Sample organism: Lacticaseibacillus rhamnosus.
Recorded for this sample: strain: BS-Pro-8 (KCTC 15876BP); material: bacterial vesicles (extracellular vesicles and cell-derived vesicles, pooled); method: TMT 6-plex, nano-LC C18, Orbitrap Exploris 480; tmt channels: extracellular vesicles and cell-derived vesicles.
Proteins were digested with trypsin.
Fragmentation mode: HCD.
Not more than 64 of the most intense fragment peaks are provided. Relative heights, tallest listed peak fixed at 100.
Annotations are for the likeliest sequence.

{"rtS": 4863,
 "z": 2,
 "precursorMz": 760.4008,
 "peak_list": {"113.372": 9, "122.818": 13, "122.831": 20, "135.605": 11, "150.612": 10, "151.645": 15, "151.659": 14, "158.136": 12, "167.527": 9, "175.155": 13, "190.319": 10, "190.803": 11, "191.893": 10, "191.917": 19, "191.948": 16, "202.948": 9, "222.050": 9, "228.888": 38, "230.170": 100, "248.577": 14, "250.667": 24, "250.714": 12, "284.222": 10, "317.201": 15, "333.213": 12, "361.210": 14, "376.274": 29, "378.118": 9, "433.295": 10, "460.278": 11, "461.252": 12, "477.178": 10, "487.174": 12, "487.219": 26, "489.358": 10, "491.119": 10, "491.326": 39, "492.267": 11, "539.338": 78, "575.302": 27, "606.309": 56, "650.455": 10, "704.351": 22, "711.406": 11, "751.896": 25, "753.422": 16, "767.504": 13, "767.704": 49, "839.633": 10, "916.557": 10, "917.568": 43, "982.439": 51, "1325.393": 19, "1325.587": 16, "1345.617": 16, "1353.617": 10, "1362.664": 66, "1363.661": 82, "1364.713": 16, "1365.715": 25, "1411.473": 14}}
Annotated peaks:
m/z 376.274: y1
m/z 539.338: y2
m/z 361.210: b1
m/z 460.278: b2
m/z 575.302: b3
m/z 704.351: b4
m/z 333.213: a1
m/z 230.170: tag ion
Suggested sequence: [+229.1629]-MVDEYNYK[+229.1629] (firm)
Molecular formula: C63[13C]8H108N12[15N]2O20S
Calculated monoisotopic mass: 1518.7794 Da
Precursor mass error: +5.0 ppm
Cleavages seen: 6 of 7
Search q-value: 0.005
Measured neutral mass: 1518.787 Da